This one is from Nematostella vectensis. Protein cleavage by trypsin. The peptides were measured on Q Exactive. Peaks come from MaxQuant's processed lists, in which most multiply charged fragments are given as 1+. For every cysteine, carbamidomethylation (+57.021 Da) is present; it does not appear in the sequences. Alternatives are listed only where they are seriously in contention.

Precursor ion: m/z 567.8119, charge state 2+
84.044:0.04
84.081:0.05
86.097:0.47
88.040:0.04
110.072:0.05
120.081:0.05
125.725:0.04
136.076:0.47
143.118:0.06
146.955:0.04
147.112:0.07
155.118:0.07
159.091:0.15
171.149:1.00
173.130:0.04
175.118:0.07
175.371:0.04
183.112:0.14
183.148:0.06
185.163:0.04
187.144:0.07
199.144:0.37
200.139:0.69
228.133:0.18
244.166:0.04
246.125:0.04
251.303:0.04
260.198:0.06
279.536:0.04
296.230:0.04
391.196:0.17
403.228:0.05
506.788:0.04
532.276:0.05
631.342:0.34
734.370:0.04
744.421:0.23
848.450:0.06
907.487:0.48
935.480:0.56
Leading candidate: NLYLVEVER
Conf.: firm, 99%
Calculated monoisotopic mass: 1133.6081 Da
Precursor error: +1.0 ppm
Bond coverage: 6 of 8
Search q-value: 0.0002
Ions assigned:
- a2, 200.139
- y7, 907.487
- imm. L/I, 86.097
- imm. Y, 136.076
- y5, 631.342
- y6, 744.421
- b2, 228.133
- b3, 391.196
- y1, 175.118
- y3, 403.228
- y4, 532.276
- imm. E-H2O, 84.044